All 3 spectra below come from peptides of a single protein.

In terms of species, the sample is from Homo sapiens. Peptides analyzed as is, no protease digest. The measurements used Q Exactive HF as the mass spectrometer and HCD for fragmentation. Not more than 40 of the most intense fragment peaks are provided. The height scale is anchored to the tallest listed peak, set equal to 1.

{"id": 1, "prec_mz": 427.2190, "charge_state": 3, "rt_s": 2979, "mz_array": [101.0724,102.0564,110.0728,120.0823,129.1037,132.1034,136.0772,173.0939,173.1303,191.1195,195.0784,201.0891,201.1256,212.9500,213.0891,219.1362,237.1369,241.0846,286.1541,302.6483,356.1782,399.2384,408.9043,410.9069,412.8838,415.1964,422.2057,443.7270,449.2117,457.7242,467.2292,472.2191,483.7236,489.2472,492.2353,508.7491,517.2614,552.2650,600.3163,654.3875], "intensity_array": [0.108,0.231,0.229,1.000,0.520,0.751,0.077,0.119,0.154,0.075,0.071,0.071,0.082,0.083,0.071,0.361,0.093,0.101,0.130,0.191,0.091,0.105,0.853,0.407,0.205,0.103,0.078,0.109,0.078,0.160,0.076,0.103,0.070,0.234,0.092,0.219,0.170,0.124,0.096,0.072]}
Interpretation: REEGKENAFSL
Est. probability: 0.99
Other candidates: none in contention
Ion assignments:
  120.0823 imm. F
  132.1034 y1
  219.1362 y2
  102.0564 imm. E
  457.7242 b8 2+
  286.1541 b2
  415.1964 b3
  472.2191 b4
  600.3163 b5
  356.1782 b6-H2O 2+
  201.1256 y2-H2O
  449.2117 b8-NH3 2+
  422.2057 b7 2+

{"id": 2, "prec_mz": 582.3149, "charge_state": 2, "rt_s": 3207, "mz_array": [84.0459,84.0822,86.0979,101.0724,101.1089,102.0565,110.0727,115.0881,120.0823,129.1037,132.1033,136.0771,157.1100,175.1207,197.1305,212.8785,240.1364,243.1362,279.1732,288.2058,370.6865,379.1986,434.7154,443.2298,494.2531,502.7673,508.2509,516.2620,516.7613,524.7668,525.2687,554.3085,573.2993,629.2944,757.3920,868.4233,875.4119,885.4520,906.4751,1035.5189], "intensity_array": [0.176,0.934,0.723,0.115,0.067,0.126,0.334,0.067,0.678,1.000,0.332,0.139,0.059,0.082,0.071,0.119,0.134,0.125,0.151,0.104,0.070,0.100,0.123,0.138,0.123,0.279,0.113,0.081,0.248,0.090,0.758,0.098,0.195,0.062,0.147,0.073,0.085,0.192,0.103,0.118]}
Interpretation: KELRDDQFL
Est. probability: 0.99
Other candidates: none in contention
Ion assignments:
  84.0822 imm. K-NH3
  86.0979 imm. L/I
  120.0823 imm. F
  132.1033 y1
  516.7613 b8 2+
  885.4520 b7
  84.0459 imm. E-H2O
  279.1732 y2
  757.3920 b6
  443.2298 b7 2+
  240.1364 b2-H2O
  102.0565 imm. E
  243.1362 int. EL
  434.7154 b7-NH3 2+
  1035.5189 y8
  101.0724 imm. Q
  508.2509 b8-NH3 2+
  906.4751 y7
  379.1986 b6 2+
  868.4233 b7-NH3
  370.6865 b6-NH3 2+
  101.1089 a1

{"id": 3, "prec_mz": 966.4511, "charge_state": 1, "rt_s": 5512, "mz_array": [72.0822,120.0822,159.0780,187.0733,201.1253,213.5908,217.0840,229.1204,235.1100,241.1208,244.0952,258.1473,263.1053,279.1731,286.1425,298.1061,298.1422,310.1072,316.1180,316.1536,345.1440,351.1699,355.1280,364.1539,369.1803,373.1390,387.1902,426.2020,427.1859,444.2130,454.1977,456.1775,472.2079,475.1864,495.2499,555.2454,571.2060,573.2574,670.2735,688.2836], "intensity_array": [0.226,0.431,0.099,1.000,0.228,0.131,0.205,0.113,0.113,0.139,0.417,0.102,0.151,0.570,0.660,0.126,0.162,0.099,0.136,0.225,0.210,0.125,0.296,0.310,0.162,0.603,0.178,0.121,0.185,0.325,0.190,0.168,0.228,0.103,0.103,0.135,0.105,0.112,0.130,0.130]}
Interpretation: GEGEVTDFL
Est. probability: 0.99
Other candidates: none in contention
Ion assignments:
  187.0733 b2
  286.1425 int. GEV
  373.1390 b4
  279.1731 y2
  120.0822 imm. F
  244.0952 b3
  444.2130 a5
  364.1539 int. TDF
  355.1280 b4-H2O
  201.1253 int. VT
  472.2079 b5
  72.0822 imm. V
  316.1536 int. VTD
  345.1440 a4
  217.0840 int. TD
  454.1977 b5-H2O
  387.1902 int. GEVT
  298.1422 int. VTD-H2O
  263.1053 int. DF
  316.1180 int. EGE
  555.2454 b6-H2O
  670.2735 b7-H2O
  688.2836 b7
  298.1061 int. EGE-H2O
  235.1100 int. DF-CO
  229.1204 int. EV
  573.2574 b6
  495.2499 y4
  159.0780 a2

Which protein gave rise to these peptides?
Transcription elongation factor SPT6 (SUPT6H, Q7KZ85).